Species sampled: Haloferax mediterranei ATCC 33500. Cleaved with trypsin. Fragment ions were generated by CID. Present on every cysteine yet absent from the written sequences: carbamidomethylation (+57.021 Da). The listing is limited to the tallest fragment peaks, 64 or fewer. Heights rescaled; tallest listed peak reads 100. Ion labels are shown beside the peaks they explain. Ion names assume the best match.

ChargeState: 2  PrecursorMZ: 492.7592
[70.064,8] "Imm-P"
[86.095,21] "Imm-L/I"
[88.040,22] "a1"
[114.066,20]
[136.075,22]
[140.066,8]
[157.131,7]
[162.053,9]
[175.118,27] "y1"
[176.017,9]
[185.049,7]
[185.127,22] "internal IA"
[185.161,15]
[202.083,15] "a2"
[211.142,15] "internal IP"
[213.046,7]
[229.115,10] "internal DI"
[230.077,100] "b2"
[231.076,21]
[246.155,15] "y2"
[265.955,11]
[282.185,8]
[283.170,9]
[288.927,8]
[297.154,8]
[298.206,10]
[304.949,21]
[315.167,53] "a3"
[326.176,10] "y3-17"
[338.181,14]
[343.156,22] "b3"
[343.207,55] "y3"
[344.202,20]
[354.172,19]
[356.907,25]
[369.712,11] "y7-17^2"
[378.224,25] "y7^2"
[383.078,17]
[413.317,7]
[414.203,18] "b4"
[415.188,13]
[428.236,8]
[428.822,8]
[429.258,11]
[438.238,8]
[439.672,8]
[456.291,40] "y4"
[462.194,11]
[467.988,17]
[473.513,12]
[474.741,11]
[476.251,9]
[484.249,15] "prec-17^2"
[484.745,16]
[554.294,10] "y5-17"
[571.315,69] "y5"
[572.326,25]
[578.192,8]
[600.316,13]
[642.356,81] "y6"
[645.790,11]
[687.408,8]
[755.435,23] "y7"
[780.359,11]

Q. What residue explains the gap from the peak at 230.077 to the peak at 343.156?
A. That is a gap of 113.079, so it matches leucine or isoleucine (L/I) (residue mass 113.084).

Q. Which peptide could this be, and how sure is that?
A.
1. DNIADIPAR 0.99

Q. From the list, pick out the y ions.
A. y1, y2, y3, y4, y5, y6 and y7.

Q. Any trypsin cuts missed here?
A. Missed cleavages: none.